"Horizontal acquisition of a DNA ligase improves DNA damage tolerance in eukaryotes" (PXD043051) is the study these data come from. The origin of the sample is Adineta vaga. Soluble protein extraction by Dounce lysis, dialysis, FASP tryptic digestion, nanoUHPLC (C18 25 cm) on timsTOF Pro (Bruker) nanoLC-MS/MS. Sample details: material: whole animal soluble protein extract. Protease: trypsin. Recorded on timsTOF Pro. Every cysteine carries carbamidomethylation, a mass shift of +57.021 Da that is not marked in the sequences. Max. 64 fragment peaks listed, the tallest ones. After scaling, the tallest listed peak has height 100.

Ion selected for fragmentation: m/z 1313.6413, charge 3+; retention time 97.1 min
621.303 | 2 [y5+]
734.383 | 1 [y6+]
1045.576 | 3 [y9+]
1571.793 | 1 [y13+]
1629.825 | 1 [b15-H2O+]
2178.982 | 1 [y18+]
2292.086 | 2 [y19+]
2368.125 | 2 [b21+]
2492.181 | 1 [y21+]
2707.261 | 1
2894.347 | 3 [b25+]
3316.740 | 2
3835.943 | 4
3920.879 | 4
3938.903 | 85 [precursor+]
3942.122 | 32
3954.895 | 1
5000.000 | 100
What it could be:
  SPEHIQQQLSDAITVIGKCDFPDQWPTLLDTMVR (confidence 60%)
Observed mass: 3937.902 Da